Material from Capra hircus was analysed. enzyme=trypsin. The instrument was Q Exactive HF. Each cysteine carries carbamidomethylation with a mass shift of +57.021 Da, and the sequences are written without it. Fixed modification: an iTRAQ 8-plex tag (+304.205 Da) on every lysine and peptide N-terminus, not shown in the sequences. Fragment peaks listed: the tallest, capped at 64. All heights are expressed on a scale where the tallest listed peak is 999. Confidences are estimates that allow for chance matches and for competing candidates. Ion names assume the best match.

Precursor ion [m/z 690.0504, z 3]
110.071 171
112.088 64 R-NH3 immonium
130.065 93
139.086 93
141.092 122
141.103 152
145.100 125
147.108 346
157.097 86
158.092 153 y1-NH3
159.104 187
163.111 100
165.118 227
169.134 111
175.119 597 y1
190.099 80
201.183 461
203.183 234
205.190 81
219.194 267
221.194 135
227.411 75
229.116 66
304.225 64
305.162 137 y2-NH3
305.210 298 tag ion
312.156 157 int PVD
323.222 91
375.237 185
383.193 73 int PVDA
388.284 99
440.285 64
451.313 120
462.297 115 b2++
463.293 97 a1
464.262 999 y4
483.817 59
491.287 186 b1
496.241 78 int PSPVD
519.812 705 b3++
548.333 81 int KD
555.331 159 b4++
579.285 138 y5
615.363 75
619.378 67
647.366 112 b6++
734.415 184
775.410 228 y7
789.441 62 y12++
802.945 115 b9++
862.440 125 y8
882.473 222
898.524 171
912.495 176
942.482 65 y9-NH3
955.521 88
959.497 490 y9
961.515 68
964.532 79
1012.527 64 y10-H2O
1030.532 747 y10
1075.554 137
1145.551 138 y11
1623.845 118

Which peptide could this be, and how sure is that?
WKDAPSPVDAAFR (0.99)

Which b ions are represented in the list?
b1, b2, b3, b4, b6 and b9.

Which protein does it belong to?
Hemopexin (A0A8C2RCD5), residues 92 to 104 (not unique: other genes encoding it, 2).